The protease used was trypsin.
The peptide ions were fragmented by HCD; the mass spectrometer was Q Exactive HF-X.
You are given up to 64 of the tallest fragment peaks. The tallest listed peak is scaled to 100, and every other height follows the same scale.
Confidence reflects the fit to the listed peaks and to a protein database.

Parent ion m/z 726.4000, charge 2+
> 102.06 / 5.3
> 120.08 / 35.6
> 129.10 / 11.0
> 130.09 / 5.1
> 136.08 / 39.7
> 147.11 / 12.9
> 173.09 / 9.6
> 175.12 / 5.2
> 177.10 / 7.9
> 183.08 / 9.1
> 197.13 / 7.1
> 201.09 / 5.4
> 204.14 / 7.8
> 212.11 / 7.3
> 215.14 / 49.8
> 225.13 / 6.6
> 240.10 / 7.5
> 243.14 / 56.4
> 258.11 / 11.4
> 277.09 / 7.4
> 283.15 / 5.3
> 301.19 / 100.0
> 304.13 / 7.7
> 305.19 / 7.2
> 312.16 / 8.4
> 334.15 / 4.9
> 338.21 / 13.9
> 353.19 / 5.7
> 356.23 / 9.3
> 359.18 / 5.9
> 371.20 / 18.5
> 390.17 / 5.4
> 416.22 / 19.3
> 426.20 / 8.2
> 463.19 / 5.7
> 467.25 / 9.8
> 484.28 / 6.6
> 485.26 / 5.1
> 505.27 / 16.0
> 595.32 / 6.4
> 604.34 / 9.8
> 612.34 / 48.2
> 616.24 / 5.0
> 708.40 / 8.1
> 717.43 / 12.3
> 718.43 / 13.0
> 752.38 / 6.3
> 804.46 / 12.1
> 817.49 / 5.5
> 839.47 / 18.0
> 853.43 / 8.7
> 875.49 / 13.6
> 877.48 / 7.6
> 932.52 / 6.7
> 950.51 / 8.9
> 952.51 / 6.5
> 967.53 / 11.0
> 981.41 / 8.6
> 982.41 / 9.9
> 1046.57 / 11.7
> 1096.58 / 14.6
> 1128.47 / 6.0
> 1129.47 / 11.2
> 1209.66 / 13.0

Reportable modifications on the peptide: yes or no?
Negative.

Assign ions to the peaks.
147.11 = y1+, 204.14 = y2+, 301.19 = y3+, 416.22 = y4+, 612.34 = y6+, 839.47 = y8+, 967.53 = y9+, 1096.58 = y10+, 1209.66 = y11+, 243.14 = b2+, 485.26 = b4+, 129.10 = y1-H2O+, 130.09 = y1-NH3+, 950.51 = y9-NH3+, 225.13 = b2-H2O+, 338.21 = b3-H2O+, 467.25 = b4-H2O+, 595.32 = b5-H2O+, 708.40 = b6-H2O+, 102.06 = a1+, 215.14 = a2+, 197.13 = internal PV, 212.11 = internal NP, 312.16 = internal PVD, 353.19 = internal LEQ-H2O, 371.20 = internal LEQ, 426.20 = internal NPVD, 484.28 = internal ILEQ

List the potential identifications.
  EILEQLNPVDPGK | 99%
Probable second peptide in the scan: EAGFNDVLVAEASK (2+), giving 201.09 = b2+, 258.11 = b3+, 305.19 = y3+, 505.27 = y5+, 604.34 = y6+